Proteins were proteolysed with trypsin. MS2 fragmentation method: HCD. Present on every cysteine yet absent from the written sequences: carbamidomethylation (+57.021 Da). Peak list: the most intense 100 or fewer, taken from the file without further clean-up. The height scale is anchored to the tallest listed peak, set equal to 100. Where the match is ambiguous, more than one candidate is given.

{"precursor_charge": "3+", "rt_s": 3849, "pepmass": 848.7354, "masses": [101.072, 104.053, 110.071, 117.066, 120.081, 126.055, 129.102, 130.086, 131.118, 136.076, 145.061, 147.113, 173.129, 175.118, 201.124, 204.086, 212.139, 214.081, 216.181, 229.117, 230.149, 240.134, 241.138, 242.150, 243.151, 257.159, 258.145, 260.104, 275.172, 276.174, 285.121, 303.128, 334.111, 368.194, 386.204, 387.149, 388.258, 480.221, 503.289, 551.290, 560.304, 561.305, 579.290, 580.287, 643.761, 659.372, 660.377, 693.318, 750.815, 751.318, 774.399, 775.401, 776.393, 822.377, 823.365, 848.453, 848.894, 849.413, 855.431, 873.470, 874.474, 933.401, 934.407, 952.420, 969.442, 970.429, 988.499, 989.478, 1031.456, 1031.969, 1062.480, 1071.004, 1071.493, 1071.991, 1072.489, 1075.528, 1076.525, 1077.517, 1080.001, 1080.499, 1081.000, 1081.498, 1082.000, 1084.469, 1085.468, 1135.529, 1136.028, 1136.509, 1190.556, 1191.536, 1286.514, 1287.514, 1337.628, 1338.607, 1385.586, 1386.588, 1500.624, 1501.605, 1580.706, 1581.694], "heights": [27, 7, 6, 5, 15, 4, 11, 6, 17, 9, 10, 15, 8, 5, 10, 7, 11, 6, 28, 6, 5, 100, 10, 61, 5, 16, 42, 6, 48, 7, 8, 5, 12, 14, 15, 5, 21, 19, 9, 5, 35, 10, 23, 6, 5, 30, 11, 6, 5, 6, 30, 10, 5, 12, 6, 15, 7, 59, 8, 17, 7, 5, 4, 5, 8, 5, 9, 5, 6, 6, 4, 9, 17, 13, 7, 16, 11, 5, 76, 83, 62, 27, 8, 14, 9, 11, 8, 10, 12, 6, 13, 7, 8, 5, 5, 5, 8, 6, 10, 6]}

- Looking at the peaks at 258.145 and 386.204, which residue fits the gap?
  Taking the difference yields 128.059, in agreement with glutamine (Q), residue mass 128.059.

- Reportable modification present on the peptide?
  Negative.

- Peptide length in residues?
  Length: 24 residues.

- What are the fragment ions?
  101.072 → imm. Q
110.071 → imm. H
117.066 → a2
120.081 → imm. F
129.102 → y1-H2O
130.086 → y1-NH3
145.061 → b2
147.113 → y1
173.129 → int(SL-CO)
201.124 → int(SL)
229.117 → int(DL)
230.149 → a3
240.134 → b3-H2O
241.138 → b3-H2O iso1
242.150 → int(LQ)
243.151 → int(LQ) iso1
257.159 → y2-H2O
258.145 → b3
275.172 → y2
276.174 → y2 iso1
368.194 → b4-H2O
386.204 → b4
387.149 → int(DVGD)
388.258 → y3
480.221 → int(HVNE)
503.289 → y4
560.304 → y5
561.305 → y5 iso1
579.290 → int(PGTSHV)
659.372 → y6
660.377 → y6 iso1
774.399 → y7
775.401 → y7 iso1
873.470 → y8
874.474 → y8 iso1
988.499 → y9
1071.004 → y20-H2O^2
1071.493 → y20-NH3^2
1071.991 → y20-NH3^2 iso1
1072.489 → y20-NH3^2 iso2
1075.528 → y10
1076.525 → y10 iso1
1080.001 → y20^2
1080.499 → y20^2 iso1
1081.000 → y20^2 iso2
1081.498 → y20^2 iso3
1135.529 → b22^2
1136.028 → b22^2 iso1
1190.556 → y11
1337.628 → y12
1580.706 → y14

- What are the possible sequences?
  {"GSLQPGTSHVNEFDSDVDVGDLQK": 0.99}